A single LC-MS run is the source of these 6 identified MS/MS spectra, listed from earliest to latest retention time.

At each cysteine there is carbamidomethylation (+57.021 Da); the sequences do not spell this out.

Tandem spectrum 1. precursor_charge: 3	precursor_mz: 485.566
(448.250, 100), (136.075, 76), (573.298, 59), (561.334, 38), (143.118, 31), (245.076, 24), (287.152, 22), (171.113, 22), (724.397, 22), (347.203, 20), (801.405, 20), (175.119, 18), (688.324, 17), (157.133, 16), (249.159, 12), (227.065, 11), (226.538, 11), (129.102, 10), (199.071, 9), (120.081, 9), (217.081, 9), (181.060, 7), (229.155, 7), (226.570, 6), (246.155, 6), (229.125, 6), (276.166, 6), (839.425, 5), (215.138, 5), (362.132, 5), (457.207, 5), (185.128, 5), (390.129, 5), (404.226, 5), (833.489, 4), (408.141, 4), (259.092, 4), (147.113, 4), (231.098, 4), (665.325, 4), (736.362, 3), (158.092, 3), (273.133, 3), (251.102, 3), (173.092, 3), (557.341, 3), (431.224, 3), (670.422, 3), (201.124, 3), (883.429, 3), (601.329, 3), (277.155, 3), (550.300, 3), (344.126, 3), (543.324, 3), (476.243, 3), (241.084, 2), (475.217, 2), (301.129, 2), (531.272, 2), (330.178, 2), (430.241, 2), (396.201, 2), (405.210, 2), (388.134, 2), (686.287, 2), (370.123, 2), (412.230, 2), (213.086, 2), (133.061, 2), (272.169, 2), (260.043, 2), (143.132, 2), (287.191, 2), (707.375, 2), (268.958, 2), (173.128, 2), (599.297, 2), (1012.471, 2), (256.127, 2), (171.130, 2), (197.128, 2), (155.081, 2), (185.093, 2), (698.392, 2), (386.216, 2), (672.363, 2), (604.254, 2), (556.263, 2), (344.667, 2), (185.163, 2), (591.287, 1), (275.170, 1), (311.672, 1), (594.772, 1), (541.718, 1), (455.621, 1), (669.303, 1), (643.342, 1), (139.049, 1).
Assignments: {"147.113": "y1 +K", "275.170": "y3 +GA", "550.300": "y5 +M(ox)K", "665.325": "y6 +D", "736.362": "y7 +A", "883.429": "y8 +F", "1012.471": "y9 +E", "185.128": "b2 +AL", "129.102": "y1-18", "201.124": "y2-17", "601.329": "y6-64", "672.363": "y7-64", "157.133": "a2", "120.081": "imm. F"}
First choice: ALEEEFADM(ox)KGAK 90%
Likely interfering peptide: EDYITTAR (2+, m/z 484.74): y1 175.119, b2 245.076, y2 246.155, y3 347.203, b3 408.141, y4 448.250, y5 561.334, y6 724.397, y7 839.425

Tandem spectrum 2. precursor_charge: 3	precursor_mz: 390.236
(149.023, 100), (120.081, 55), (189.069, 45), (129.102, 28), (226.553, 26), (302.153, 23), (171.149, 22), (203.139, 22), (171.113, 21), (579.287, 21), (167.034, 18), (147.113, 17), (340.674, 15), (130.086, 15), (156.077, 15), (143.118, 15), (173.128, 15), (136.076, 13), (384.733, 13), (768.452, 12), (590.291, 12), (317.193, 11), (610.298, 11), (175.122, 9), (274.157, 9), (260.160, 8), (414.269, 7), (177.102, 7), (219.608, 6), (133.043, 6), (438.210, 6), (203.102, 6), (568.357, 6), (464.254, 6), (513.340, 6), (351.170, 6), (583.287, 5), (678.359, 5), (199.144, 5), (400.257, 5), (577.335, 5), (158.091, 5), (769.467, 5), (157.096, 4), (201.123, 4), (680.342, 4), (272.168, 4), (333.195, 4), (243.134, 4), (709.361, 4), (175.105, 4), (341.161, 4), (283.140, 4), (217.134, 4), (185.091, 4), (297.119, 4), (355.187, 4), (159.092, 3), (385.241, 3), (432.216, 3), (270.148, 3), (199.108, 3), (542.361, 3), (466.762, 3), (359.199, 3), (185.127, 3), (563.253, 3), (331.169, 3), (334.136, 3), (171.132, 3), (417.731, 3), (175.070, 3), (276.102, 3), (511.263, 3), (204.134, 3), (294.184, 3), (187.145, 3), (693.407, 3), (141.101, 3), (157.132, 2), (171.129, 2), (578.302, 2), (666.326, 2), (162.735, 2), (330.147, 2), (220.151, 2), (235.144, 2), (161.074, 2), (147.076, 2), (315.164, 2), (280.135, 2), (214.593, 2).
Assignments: {"147.113": "y1 +K", "204.134": "y2 +G", "414.269": "y4 +PL", "542.361": "y5 +K", "768.452": "y7 +PE", "384.733": "y7^2", "201.123": "b2 +LS", "129.102": "y1-18", "130.086": "y1-17", "270.148": "b3-18", "173.128": "a2", "260.160": "a3"}
First choice: LSSIPEKPLGK 90%

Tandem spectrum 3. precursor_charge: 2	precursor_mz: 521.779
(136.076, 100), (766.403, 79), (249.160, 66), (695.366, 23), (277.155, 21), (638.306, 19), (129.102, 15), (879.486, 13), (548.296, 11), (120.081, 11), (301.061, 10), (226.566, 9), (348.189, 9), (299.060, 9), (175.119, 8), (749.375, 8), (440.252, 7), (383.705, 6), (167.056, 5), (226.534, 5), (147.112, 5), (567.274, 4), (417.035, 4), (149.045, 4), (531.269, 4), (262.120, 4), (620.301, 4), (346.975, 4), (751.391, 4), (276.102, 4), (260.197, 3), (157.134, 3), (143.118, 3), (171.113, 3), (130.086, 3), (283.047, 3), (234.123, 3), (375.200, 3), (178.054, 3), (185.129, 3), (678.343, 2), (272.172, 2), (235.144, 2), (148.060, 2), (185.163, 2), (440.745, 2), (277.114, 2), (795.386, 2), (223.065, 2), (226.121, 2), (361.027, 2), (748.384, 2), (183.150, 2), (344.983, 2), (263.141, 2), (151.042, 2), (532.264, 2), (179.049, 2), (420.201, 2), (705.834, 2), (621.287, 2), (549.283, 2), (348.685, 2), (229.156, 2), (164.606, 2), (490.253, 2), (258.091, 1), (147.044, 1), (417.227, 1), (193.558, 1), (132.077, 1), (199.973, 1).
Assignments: {"147.112": "y1 +K", "548.296": "y4 +NMR", "695.366": "y5 +F", "766.403": "y6 +A", "383.705": "y6^2", "879.486": "y7 +L", "440.252": "y7^2", "277.155": "b2 +YL", "348.189": "b3 +A", "129.102": "y1-18", "130.086": "y1-17", "417.227": "y3-17", "531.269": "y4-17", "678.343": "y5-17", "749.375": "y6-17", "249.160": "a2", "157.134": "int(LA-28)", "185.129": "int(LA)", "234.123": "int(FN-28)", "262.120": "int(FN)", "120.081": "imm. F", "136.076": "imm. Y"}
First choice: YLAFNMRK 98%

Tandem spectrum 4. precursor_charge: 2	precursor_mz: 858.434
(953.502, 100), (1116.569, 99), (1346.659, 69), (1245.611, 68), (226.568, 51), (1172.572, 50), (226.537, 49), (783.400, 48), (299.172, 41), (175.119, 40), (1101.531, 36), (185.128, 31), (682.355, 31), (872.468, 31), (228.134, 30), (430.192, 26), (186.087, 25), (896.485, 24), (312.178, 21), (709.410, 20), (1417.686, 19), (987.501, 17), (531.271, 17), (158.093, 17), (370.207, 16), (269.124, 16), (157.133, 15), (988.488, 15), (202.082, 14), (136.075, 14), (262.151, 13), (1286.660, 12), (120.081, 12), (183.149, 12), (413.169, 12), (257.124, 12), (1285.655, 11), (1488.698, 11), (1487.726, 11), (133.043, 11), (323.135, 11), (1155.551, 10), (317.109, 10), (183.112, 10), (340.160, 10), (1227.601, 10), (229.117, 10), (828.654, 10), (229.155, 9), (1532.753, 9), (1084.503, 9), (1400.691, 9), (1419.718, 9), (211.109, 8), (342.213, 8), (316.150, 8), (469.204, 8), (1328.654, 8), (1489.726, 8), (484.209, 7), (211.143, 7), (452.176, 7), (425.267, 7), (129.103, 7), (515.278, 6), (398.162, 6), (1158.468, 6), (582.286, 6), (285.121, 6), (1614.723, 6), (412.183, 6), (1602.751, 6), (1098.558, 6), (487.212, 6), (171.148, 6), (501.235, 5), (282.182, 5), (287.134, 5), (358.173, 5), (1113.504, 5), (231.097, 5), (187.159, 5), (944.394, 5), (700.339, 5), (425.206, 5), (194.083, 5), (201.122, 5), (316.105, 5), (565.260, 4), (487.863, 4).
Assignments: {"175.119": "y1 +R", "262.151": "y2 +S", "682.355": "y6", "783.400": "y7 +T", "896.485": "y8 +L", "953.502": "y9 +G", "1116.569": "y10 +Y", "1245.611": "y11 +E", "1346.659": "y12 +T", "1417.686": "y13 +A", "185.128": "b2 +IA", "299.172": "b3 +N", "370.207": "b4 +A", "158.093": "y1-17", "1098.558": "y10-18", "1227.601": "y11-18", "1328.654": "y12-18", "582.286": "b6-18", "157.133": "a2", "342.213": "a4", "183.112": "int(SL-18)", "186.087": "int(AN)", "201.122": "int(SL)", "231.097": "int(TE)", "257.124": "int(ANA)", "269.124": "int(NAT-18)", "287.134": "int(NAT)", "358.173": "int(ANAT)", "136.075": "imm. Y"}
First choice: IANATEYGLTGSLYSR 99%

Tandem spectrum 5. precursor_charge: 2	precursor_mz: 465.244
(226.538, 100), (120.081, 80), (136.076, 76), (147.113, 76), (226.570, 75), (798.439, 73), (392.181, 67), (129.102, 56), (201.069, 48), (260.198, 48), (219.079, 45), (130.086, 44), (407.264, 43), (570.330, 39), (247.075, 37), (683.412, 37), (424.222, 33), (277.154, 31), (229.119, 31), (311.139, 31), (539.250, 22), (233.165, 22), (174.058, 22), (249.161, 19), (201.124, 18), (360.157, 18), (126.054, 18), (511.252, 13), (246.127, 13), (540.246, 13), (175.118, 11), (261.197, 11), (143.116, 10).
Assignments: {"147.113": "y1 +K", "260.198": "y2 +I", "407.264": "y3 +F", "570.330": "y4 +Y", "683.412": "y5 +L", "798.439": "y6 +D", "247.075": "b2 +MD", "360.157": "b3 +L", "129.102": "y1-18", "130.086": "y1-17", "277.154": "y4-17^2", "219.079": "a2", "201.124": "int(DL-28)", "229.119": "int(DL)", "311.139": "int(YF)", "392.181": "int(DLY)", "424.222": "int(LYF)", "539.250": "int(DLYF)", "120.081": "imm. F", "136.076": "imm. Y"}
First choice: MDLYFIK 99%

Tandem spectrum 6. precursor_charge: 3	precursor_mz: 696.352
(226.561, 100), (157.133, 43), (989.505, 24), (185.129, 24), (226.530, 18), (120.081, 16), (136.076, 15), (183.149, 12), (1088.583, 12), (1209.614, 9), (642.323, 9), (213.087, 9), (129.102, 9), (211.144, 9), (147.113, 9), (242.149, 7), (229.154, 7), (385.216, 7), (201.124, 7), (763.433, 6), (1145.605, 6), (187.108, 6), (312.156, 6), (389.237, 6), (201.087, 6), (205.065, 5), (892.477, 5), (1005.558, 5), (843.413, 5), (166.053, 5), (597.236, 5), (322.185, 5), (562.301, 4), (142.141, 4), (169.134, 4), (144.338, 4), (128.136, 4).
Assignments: {"147.113": "y1 +K", "642.323": "y5", "989.505": "y8 +SFI", "1088.583": "y9 +V", "185.129": "b2 +AL", "385.216": "b4 +AE", "129.102": "y1-18", "843.413": "y15-17^2", "157.133": "a2", "120.081": "imm. F"}
First choice: ALAENSGENLVSFIEQHTK 90%

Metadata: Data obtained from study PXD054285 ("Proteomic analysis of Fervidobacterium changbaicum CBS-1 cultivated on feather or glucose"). The biological material was derived from Fervidobacterium changbaicum. Recorded for this sample: strain: CBS-1; genome: CP026721. The proteins were cleaved with trypsin. The peptides were measured on Orbitrap Exploris 480.